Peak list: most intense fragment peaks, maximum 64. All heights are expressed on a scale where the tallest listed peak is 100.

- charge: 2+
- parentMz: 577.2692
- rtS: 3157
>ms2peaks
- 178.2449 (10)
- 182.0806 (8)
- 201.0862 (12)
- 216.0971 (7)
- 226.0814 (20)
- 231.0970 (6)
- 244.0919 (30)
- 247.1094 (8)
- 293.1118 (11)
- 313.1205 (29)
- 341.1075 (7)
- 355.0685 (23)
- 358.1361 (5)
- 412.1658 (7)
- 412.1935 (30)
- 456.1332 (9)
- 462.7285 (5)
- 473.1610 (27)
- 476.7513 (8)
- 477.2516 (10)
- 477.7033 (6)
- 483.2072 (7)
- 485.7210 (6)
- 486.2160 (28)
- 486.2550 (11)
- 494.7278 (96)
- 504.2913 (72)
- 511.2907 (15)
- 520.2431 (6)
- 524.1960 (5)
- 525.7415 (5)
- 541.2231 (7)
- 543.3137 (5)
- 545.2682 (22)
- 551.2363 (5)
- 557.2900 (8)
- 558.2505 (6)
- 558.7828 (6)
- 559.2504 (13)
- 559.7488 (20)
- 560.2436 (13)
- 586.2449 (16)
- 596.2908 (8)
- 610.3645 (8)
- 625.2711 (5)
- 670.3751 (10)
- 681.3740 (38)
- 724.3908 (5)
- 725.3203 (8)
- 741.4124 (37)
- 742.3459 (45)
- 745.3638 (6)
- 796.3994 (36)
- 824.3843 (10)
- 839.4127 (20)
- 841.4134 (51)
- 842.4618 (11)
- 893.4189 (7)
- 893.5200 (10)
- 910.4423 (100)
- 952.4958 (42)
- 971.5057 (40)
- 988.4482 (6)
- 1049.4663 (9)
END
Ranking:
1) NENDIRVM(ox)F (prob. 0.99)
PTMs: oxidation on M8; Formula: C48H76N14O17S; Calculated mass: 1152.5234 Da; Mass error: +0.4 ppm; Source protein: CUGBP Elav-like family member 2 (CELF2, O95319); Protein's organism: Homo sapiens; Precursor neutral mass: 1152.524 Da; Order taken from the database: none
Assignments: a2 (216.0971) | b2-H2O (226.0814) | b2 (244.0919) | int VM(ox) (247.1094) | y2 (313.1205) | b3-NH3 (341.1075) | b3 (358.1361) | b4-NH3 (456.1332) | b4 (473.1610) | b8-H2O++ (485.7210) | b8-NH3++ (486.2160) | b8++ (494.7278) | y4-CH4SO (504.2913) | y8++ (520.2431) | prec-CH4SO++ (545.2682) | a5 (558.2505) | b5 (586.2449) | y5 (681.3740) | b6-NH3 (725.3203) | b6 (742.3459) | y6 (796.3994) | b7-NH3 (824.3843) | b7 (841.4134) | y7-NH3 (893.4189) | y7 (910.4423) | b8 (988.4482)
Further peaks fit a co-eluting peptide: AEIDKLATEY, 2+, precursor 576.79. Ions: y1 (182.0806) | b2 (201.0862) | y4 (483.2072) | b5 (557.2900) | y5 (596.2908) | b6 (670.3751) | b7 (741.4124) | y7 (839.4127) | b8 (842.4618) | y8 (952.4958) | b9 (971.5057)

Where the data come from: Species sampled: Homo sapiens. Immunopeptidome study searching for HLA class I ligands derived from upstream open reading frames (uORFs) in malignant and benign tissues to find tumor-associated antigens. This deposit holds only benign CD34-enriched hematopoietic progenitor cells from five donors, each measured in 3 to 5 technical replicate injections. HLA class I immunoaffinity purification with pan-HLA antibody W6/32 from CD34-enriched progenitor cells; peptides separated on 25 cm PepMap nano-LC column, 90 min gradient, Orbitrap Fusion Lumos, data-dependent top-speed CID, m/z 400–650. Experimental condition: material: CD34-enriched hematopoietic progenitor cells from mobilized blood; clinical group: benign (no hematological malignancy); extract: HLA class I peptides (W6/32 immunoaffinity); method: nano-LC-MS/MS, Orbitrap Fusion Lumos, CID, positive. No digest: the peptides were measured without adding a protease. The fragments were produced by CID.